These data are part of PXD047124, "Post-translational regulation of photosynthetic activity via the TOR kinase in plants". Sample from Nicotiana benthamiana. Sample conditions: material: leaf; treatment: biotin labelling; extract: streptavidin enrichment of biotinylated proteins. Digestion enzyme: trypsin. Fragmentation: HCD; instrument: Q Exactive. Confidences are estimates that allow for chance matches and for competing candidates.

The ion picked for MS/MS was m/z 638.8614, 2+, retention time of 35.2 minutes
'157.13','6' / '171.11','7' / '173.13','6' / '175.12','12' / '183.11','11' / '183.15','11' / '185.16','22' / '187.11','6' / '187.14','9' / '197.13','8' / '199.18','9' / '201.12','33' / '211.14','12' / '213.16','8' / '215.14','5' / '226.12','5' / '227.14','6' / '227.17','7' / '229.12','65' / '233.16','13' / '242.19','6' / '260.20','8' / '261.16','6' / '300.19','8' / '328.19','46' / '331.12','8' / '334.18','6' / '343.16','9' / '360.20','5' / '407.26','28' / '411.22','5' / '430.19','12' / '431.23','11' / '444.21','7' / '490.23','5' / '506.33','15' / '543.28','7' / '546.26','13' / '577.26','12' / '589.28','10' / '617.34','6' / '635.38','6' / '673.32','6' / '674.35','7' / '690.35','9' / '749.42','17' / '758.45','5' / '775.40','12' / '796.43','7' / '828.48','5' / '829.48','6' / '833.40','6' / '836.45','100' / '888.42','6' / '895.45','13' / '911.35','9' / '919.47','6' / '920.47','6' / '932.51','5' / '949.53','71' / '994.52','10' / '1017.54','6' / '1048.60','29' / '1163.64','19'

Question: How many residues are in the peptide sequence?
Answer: Peptide length = 11 residues.

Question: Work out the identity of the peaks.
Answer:
y2	260.20
y3	407.26
y4	506.33
y5	635.38
y6	749.42
y7	836.45
y8	949.53
y9	1048.60
y10	1163.64
b2	229.12
b3	328.19
y2-H2O	242.19
y8-NH3	932.51
a2	201.12
a3	300.19
internal-VL-CO	185.16
internal-VL	213.16
internal-FI-CO	233.16
internal-FI	261.16
internal-SNE	331.12
internal-NEV	343.16
internal-SNEV	430.19
internal-LSNE	444.21
internal-NEVF	490.23

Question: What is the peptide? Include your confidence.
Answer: LDVLSNEVFIK
Probability correct: 99%
Other possibilities: -